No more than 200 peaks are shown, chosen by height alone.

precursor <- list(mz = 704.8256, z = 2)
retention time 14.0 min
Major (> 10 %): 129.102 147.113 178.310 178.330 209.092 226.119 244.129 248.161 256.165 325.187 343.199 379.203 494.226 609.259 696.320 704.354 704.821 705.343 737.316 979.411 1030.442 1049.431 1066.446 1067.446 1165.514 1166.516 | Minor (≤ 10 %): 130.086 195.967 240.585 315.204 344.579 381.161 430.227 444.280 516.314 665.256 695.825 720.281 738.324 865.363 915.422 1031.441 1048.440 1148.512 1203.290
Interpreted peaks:
  147.11 y1 +K
  248.16 y2 +T
  379.20 y3 +M
  494.23 y4 +D
  609.26 y5 +D
  737.32 y6 +Q
  865.36 y7 +Q
  979.41 y8 +N
  1066.45 y9 +S
  1165.51 y10 +V
  244.13 b2 +DK
  343.20 b3 +V
  430.23 b4 +S
  915.42 b8
  1030.44 b9 +D
  129.10 y1-H2O
  130.09 y1-NH3
  720.28 y6-NH3
  1048.44 y9-H2O
  1049.43 y9-NH3
  226.12 b2-H2O
  325.19 b3-H2O
  315.20 a3
  695.83 prec-H2O²⁺
  696.32 prec-NH3²⁺
  704.82 prec²⁺
  738.32 y6 isotope
  1031.44 b9 isotope
  1067.45 y9 isotope
  1166.52 y10 isotope
Top hit: DKVSNQQDDMTK
Posterior probability: 99%
Calculated monoisotopic mass: 1407.6300 Da
Precursor mass error: +4.7 ppm
Matched intensity: 81%
Backbone bonds with an ion: 10 of 11
Measured neutral mass: 1407.637 Da
Order taken from the database: D1-K2

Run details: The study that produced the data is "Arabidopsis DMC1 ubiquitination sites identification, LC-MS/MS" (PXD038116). Sample conditions: organism: Arabidopsis thaliana; material: recombinant DMC1 protein purified from Escherichia coli; treatment: in vitro ubiquitination assay. The peptides come from proteins digested with trypsin. Instrument | Orbitrap Fusion Lumos.